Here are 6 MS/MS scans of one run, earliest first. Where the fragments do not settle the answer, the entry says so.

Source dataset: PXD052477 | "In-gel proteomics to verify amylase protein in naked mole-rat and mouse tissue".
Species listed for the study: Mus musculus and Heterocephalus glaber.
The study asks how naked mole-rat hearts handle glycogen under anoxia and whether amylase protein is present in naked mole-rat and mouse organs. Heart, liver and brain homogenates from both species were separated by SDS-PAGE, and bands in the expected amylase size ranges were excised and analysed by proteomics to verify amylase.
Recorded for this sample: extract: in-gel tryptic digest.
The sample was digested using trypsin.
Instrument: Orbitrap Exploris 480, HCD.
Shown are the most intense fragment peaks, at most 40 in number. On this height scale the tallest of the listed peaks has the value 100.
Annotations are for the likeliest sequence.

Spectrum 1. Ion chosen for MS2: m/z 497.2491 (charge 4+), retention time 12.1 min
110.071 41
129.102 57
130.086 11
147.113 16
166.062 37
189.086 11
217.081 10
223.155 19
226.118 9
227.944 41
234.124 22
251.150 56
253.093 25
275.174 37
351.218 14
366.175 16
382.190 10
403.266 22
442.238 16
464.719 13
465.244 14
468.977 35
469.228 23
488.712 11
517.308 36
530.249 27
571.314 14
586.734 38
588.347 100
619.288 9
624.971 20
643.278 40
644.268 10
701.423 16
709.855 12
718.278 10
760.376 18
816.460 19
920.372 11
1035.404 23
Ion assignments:
110.071	imm(H)
129.102	y1-H2O
130.086	y1-NH3
147.113	y1
189.086	DT-CO internal
217.081	DT internal
223.155	a2
251.150	b2
253.093	HD internal
275.174	y3
351.218	y7++
366.175	b3
403.266	y4
468.977	y17++++
469.228	y17++++ 13C
517.308	y5
571.314	y6-NH3
588.347	y6
624.971	y17+++
643.278	b11++
701.423	y7
709.855	y13++
760.376	y14++
816.460	y8
Likeliest peptide: IHDTTGKDC[Propionamide]QDIANKGAK
ID confidence: 70%
Next best: anything else (confidence 30%)
Measured neutral mass: 1984.967 Da

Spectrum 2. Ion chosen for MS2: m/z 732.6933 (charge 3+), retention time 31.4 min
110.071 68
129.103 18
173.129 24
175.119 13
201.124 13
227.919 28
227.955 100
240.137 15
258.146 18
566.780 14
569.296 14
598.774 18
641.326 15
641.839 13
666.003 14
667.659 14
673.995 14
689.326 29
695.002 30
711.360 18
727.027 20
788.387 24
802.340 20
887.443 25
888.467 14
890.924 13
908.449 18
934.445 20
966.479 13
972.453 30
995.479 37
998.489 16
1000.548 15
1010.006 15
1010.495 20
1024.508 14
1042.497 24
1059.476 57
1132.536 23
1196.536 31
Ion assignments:
110.071	imm(H)
173.129	a2
175.119	y1
201.124	b2
240.137	b3-H2O
258.146	b3
569.296	b11++
598.774	y10++
641.326	b13++
695.002	y19+++
727.027	p-NH3+++
788.387	b8
802.340	y6
890.924	y15++
934.445	y16++
972.453	y8
998.489	y18++
1000.548	b10
1059.476	y9
1196.536	y10
Likeliest peptide: ISGASEKDIVHSGLAYTM[Dioxidation]ER
ID confidence: 85%
Next best: anything else (confidence 15%)
Explained intensity: 50% | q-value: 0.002 | Measured neutral mass: 2195.058 Da

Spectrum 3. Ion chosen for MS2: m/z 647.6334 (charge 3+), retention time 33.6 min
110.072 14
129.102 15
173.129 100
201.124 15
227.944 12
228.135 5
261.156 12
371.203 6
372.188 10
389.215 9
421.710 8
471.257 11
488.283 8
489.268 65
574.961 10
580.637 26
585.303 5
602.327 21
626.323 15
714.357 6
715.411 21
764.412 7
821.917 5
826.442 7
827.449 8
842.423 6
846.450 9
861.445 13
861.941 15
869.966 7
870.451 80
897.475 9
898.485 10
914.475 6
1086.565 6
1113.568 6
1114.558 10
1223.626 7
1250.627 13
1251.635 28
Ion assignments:
129.102	y1-H2O
261.156	y2
371.203	y3-H2O
372.188	y3-NH3
389.215	y3
471.257	y4-NH3
488.283	y4
585.303	y5-NH3
602.327	y5
715.411	y6
846.450	y7
Likeliest peptide: MSM[Oxidation]KEVDEQ[Deamidated]MLNVQNK
ID confidence: 45%
Next best: MSM[Oxidation]KEVDEQMLNVQNK with an M+1 precursor (confidence 20%); M[Oxidation]SMKEVDEQ[Deamidated]MLNVQNK (confidence 15%); anything else (confidence 20%)
Measured neutral mass: 1939.878 Da

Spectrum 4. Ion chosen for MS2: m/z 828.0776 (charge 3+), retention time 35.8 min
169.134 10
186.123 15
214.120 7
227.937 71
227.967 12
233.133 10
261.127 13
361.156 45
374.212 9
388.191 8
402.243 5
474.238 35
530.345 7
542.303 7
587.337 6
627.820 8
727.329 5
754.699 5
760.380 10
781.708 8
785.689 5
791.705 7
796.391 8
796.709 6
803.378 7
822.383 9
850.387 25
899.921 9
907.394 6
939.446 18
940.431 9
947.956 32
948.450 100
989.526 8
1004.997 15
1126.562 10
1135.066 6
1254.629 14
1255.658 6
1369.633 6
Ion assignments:
186.123	a2
214.120	b2
233.133	M[Oxidation]L-CO internal
261.127	M[Oxidation]L internal
361.156	b3
374.212	M[Oxidation]LL internal
402.243	y3
474.238	b4
530.345	y4
627.820	y11++
822.383	p-NH3+++
850.387	y16++
899.921	y17++
939.446	y18-H2O++
948.450	y18++
1004.997	y19++
1126.562	y9
1135.066	y21++
1254.629	y11
1369.633	y12
Likeliest peptide: NVM[Oxidation]LLPVGSADDGAHSQN[Deamidated]EKLNR
ID confidence: 45%
Next best: NVM[Oxidation]LLPVGSADDGAHSQ[Deamidated]NEKLNR (confidence 40%); anything else (confidence 15%)
Localization is not certain.
Measured neutral mass: 2481.211 Da

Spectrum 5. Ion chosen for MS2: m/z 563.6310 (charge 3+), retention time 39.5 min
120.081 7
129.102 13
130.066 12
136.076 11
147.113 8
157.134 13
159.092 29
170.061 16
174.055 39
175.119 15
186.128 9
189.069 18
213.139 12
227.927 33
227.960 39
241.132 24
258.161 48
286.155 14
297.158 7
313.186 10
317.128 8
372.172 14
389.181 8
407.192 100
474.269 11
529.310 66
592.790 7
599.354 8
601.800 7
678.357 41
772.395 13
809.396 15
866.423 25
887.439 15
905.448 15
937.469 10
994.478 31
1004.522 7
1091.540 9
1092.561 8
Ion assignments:
159.092	imm(W)
175.119	y1
258.161	a2
286.155	b2
313.186	AIQ internal
529.310	y4
601.800	y10-NH3++
887.439	y7-H2O
905.448	y7
1004.522	y8
Likeliest peptide: WVAIQSVSAW[Dioxidation]PEKR
ID confidence: 40%
Next best: anything else (confidence 60%)
Measured neutral mass: 1687.871 Da

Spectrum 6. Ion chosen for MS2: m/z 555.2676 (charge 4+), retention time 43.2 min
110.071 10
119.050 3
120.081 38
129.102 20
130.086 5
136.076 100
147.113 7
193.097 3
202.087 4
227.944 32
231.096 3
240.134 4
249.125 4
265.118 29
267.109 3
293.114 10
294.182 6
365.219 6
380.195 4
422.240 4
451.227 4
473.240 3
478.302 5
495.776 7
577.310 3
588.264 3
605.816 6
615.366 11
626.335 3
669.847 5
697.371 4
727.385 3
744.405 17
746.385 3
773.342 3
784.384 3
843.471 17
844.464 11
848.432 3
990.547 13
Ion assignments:
110.071	imm(H)
120.081	imm(F)
129.102	y1-H2O
130.086	y1-NH3
136.076	imm(Y)
147.113	y1
231.096	ET internal
265.118	a2
267.109	EH internal
293.114	b2
294.182	y2
365.219	y3
380.195	EHL internal
422.240	y7++
473.240	TEKN internal
478.302	y4
495.776	y8++
577.310	y9++
605.816	y10++
615.366	y5
669.847	y12++
727.385	y6-NH3
744.405	y6
784.384	y14++
843.471	y7
848.432	y15++
990.547	y8
Likeliest peptide: YETEKNN[Deamidated]GAGYFVEHLAFK
ID confidence: 80%
Next best: YETEKN[Deamidated]NGAGYFVEHLAFK (confidence 15%)
Localization is not certain.
Protein match: Cytochrome b-c1 complex subunit 1, mitochondrial (LOC101719627, G5AVL7) | Location: 81-99 | Measured neutral mass: 2217.041 Da